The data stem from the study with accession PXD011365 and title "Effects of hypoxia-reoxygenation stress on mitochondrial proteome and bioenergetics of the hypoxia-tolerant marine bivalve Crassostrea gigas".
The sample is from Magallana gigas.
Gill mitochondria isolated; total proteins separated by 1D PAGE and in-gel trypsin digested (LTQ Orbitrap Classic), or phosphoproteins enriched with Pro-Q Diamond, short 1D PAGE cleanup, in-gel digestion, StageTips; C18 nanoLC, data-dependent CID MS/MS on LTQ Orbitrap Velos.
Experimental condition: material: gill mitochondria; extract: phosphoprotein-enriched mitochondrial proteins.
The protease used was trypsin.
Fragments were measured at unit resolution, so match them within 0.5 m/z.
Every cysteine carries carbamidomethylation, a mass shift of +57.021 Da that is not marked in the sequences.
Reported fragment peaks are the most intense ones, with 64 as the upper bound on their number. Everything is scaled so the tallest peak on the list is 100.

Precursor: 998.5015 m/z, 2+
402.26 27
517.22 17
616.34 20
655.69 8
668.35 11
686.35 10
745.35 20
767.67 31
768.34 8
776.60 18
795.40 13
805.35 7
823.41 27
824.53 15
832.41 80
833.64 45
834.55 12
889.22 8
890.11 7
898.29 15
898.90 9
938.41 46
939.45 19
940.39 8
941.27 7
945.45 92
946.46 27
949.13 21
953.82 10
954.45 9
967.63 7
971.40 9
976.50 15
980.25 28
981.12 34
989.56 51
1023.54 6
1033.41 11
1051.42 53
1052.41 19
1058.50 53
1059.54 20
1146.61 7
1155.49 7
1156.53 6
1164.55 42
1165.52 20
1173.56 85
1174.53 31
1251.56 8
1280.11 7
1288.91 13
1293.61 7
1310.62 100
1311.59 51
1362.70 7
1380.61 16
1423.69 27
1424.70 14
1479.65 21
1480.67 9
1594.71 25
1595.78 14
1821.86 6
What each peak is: y3 at 402.26, y4 at 517.22, y5 at 616.34, y11²⁺ at 655.69, b6-H2O at 668.35, b6 at 686.35, y6 at 745.35, y13²⁺ at 776.60, a7 at 795.40, b7-H2O at 805.35, b7 at 823.41, b7+i at 824.53, y7 at 832.41, y15²⁺ at 898.29, b8 at 938.41, b8+i at 939.45, y8 at 945.45, y8+i at 946.46, y16²⁺ at 949.13, p-H2O²⁺ at 989.56, a9 at 1023.54, b9-H2O at 1033.41, b9 at 1051.42, b9+i at 1052.41, y9 at 1058.50, y9+i at 1059.54, b10-H2O at 1146.61, y10-H2O at 1155.49, b10 at 1164.55, b10+i at 1165.52, y10 at 1173.56, y10+i at 1174.53, b11 at 1251.56, y11-NH3 at 1293.61, y11 at 1310.62, y11+i at 1311.59, b12-H2O at 1362.70, b12 at 1380.61, y12 at 1423.69, y12+i at 1424.70, b13 at 1479.65, b13+i at 1480.67, b14 at 1594.71, b14+i at 1595.78, b16 at 1821.86
Proposed peptide: VTEDQLHDILSEVDLNR - 99%
Formula: C84H138N24O32 | Theoretical neutral mass: 1994.9909 Da | Share of listed intensity explained: 82% | Precursor neutral mass: 1994.988 Da | Stretches of unproven order: E3-D4, L15-N16